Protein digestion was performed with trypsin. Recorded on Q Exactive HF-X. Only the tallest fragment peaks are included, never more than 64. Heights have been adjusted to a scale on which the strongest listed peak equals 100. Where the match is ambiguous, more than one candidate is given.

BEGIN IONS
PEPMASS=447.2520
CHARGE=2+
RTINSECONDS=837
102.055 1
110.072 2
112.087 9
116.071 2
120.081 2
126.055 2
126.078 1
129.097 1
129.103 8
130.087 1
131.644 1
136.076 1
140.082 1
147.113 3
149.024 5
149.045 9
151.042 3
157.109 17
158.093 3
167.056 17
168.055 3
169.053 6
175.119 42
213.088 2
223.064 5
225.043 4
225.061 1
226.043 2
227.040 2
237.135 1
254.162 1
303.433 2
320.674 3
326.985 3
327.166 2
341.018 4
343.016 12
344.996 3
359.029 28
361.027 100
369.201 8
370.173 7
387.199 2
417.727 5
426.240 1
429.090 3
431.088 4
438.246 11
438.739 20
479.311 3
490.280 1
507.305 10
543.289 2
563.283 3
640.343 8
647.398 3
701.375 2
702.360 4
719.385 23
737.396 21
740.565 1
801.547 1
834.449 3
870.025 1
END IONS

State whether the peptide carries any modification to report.
The answer is no.

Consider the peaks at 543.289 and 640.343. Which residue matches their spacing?
The gap amounts to 97.054; the matching residue is proline (P) at residue mass 97.053.

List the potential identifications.
RPPGVPDR
Confidence: 0.98

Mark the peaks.
imm R-NH3 at 112.087, y1-H2O at 157.109, y1-NH3 at 158.093, y1 at 175.119, b2-NH3 at 237.135, b2 at 254.162, y6++ at 320.674, y7++ at 369.201, y3-NH3 at 370.173, y3 at 387.199, prec-H2O++ at 438.246, prec-NH3++ at 438.739, a5 at 479.311, b5-NH3 at 490.280, b5 at 507.305, y5 at 543.289, int PPGVPD at 563.283, y6 at 640.343, b7-H2O at 701.375, b7-NH3 at 702.360, b7 at 719.385, y7 at 737.396

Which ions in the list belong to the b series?
b2, b5 and b7.

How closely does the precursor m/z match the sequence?
Compared with the calculated m/z (447.2512), the error amounts to +1.7 ppm.

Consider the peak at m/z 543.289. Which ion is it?
It is y5 at m/z 543.289: the last 5 residues (GVPDR), charge 1+.